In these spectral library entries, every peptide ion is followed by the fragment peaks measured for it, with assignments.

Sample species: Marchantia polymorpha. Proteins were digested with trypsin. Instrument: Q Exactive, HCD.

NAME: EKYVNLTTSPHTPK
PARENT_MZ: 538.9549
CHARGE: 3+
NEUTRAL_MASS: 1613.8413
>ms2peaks
129.103 / 100 y1-H2O
195.088 / 83
136.076 / 63 immonium Y
266.125 / 57
883.503 / 54
767.401 / 53 y7
301.059 / 52
240.135 / 38 b2-H2O
812.469 / 38
299.062 / 38
235.145 / 36
579.327 / 35 y5
521.779 / 31
216.098 / 30
713.396 / 30
244.166 / 27 y2
173.129 / 27
110.072 / 26 immonium H
868.449 / 25 y8
541.347 / 25
290.167 / 23 y5++
666.365 / 22 y6
345.214 / 20 y3
417.038 / 20
235.120 / 20
178.061 / 19
524.248 / 17
521.279 / 17
120.081 / 17
167.056 / 16
884.495 / 16
502.267 / 16 b4-H2O
644.289 / 15
147.113 / 15 y1
599.284 / 15
214.120 / 15
334.180 / 15
200.141 / 14
167.093 / 14
336.167 / 14 int(PHT)
105.066 / 14
102.055 / 13 a1
132.102 / 13
159.092 / 13
617.304 / 13
707.359 / 13
616.309 / 13 b5-H2O
415.721 / 13 b7-H2O++
377.183 / 12 int(YVN)
365.194 / 12
183.150 / 12
482.272 / 12 y4
249.161 / 12
1095.570 / 12 y10
175.119 / 11
506.727 / 11
561.311 / 11 y5-H2O
285.168 / 11
197.128 / 10
201.124 / 10
215.140 / 10
634.321 / 10 b5
749.397 / 10 y7-H2O
361.029 / 10
//
Estimated confidence: 99%

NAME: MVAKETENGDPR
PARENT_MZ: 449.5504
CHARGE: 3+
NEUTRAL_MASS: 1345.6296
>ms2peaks
272.172 / 100 y2
203.122 / 37 a2
237.091 / 24
104.054 / 24 immonium M
129.103 / 15
158.101 / 15
187.108 / 12
175.119 / 10 y1
845.366 / 8
247.112 / 7
249.107 / 7
360.196 / 7
219.117 / 6
231.117 / 6 b2
173.093 / 5
200.140 / 4 int(AK)
220.155 / 4
350.175 / 4
363.025 / 4
255.145 / 4 y2-NH3
185.165 / 3
559.271 / 3
828.341 / 3
213.160 / 3
361.027 / 3
944.435 / 3
254.163 / 2 y2-H2O
385.246 / 2
774.325 / 2
558.265 / 2 y5
231.097 / 2 int(ET)
917.399 / 2 y8
219.082 / 2
329.183 / 2 int(AKE)
102.056 / 2 immonium E
155.118 / 2
104.071 / 2
261.126 / 2
145.061 / 2
788.357 / 2 y7
205.116 / 1
235.144 / 1
120.048 / 1
918.389 / 1
311.171 / 1 int(AKE-H2O)
195.113 / 1
143.118 / 1
140.082 / 1
441.728 / 1
430.229 / 1 int(AKET)
827.348 / 1
203.137 / 1
//
Estimated confidence: 99%

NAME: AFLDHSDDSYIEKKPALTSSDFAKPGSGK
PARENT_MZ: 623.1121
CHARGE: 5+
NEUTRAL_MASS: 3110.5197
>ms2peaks
129.102 / 100 y1-H2O
120.081 / 96 immonium F
191.118 / 92 a2
445.241 / 72 y5
136.076 / 63 immonium Y
724.362 / 45
219.113 / 37 b2
731.881 / 34 y15++
724.612 / 34
724.111 / 21
396.224 / 20 y8++
591.296 / 20 y12++
644.375 / 17 y7
654.364 / 15 y19+++
667.325 / 15
696.342 / 14
540.772 / 14 y11++
667.584 / 13
610.664 / 13
761.378 / 13
573.337 / 13 y6
223.125 / 13 y5++
988.399 / 12 b9
761.130 / 12
240.134 / 12
696.094 / 11
110.072 / 10 immonium H
970.391 / 10 b9-H2O
720.112 / 9
497.255 / 9 y10++
1151.465 / 9 b10
169.097 / 9 int(PA)
791.443 / 8 y8
616.663 / 8 y18+++
609.308 / 8
906.470 / 8 y9
427.230 / 8 y5-H2O
760.884 / 8
719.858 / 8
774.371 / 8 b21+++
901.368 / 8 b8
667.087 / 7
573.653 / 7 y17+++
647.834 / 7 y13++
488.255 / 7 y15+++
843.425 / 7 y24+++
147.113 / 7 y1
795.928 / 7 y16++
695.845 / 7
667.836 / 7
993.495 / 7 y10
1133.451 / 6 b10-H2O
554.049 / 6
453.739 / 6 y9++
574.332 / 6
619.908 / 6
491.025 / 6
348.191 / 6 y4
215.139 / 6 int(LT)
609.099 / 5
701.999 / 5
243.134 / 5 int(IE)
1161.550 / 5
257.197 / 5 int(KK)
//
Estimated confidence: 99%

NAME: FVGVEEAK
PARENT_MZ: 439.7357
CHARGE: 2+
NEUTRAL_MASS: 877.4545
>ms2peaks
120.081 / 100 immonium F
219.150 / 62 a2
632.327 / 54 y6
219.114 / 30
221.096 / 19
129.103 / 17 y1-H2O
218.151 / 14 y2
191.118 / 14
150.059 / 10
247.145 / 9 b2
157.098 / 8 int(VG)
268.001 / 8
731.397 / 8 y7
249.989 / 7
147.114 / 6 y1
476.237 / 6 y4
290.152 / 6
175.120 / 5
458.225 / 5 y4-H2O
259.094 / 5 int(EE)
136.076 / 5
487.763 / 4
415.183 / 4 int(GVEE)
201.125 / 4 y2-NH3
329.184 / 4 y3-H2O
173.130 / 4
575.305 / 4 y5
330.133 / 4 int(EEA)
175.091 / 4
130.087 / 3 y1-NH3
347.195 / 3 y3
200.141 / 3 y2-H2O
110.072 / 3
120.072 / 3
173.093 / 3
102.056 / 3 immonium E
286.142 / 3 int(GVE)
103.055 / 3
579.321 / 3
130.050 / 3
143.119 / 3
183.114 / 2
211.144 / 2
171.113 / 2
458.313 / 2
244.130 / 2
260.590 / 2
377.724 / 2
184.098 / 2
327.472 / 2
272.168 / 2
448.842 / 2
749.158 / 2
198.600 / 2
241.659 / 2
225.642 / 2
183.151 / 2
//
Estimated confidence: 99%